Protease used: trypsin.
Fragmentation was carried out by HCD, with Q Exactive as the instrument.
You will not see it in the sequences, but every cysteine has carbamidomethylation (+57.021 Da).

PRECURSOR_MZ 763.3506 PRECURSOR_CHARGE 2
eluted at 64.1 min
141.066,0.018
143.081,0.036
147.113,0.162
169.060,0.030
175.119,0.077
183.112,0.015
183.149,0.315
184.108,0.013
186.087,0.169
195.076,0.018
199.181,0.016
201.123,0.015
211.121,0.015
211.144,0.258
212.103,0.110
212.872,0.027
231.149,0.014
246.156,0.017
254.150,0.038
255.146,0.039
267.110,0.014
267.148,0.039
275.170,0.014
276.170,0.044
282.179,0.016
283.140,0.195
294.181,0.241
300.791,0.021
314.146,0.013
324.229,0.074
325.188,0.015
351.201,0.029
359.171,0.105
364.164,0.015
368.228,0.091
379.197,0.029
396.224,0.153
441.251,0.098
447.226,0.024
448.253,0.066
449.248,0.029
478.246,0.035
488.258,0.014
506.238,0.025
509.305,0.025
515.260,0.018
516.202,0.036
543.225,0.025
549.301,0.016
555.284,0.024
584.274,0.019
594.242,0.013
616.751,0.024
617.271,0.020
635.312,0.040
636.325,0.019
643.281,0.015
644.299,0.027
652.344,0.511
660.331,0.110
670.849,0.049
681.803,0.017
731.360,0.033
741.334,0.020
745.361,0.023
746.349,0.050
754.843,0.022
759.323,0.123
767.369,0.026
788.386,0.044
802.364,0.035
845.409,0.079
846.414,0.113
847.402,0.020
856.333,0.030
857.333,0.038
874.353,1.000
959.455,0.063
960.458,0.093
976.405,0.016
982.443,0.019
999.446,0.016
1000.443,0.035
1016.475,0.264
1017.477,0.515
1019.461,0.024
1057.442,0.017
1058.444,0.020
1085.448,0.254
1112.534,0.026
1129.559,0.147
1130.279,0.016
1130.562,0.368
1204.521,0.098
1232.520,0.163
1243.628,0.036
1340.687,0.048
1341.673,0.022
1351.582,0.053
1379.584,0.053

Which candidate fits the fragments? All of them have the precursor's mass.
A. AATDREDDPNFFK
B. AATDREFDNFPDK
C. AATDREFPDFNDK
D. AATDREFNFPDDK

Candidate A, AATDREDDPNFFK. In terms of matched b and y ions, the counts are 17 for A, 6 for B, 6 for C and 6 for D.

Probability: 0.99
Peak identities: 143.081: b2+ | 147.113: y1+ | 276.170: y2-H2O+ | 294.181: y2+ | 314.146: b6-NH3++ | 359.171: int(PNF) | 441.251: y3+ | 506.238: int(PNFF) | 515.260: b5+ | 516.202: int(DRED) | 543.225: b10++ | 555.284: y4+ | 584.274: y9++ | 616.751: b11++ | 635.312: y5-NH3+ | 644.299: b6+ | 652.344: y5+ | 754.843: parent-NH3++ | 759.323: b7+ | 767.369: y6+ | 856.333: b8-H2O+ | 857.333: b8-NH3+ | 874.353: b8+ | 1085.448: b10+ | 1204.521: a11+ | 1232.520: b11+ | 1351.582: a12+ | 1379.584: b12+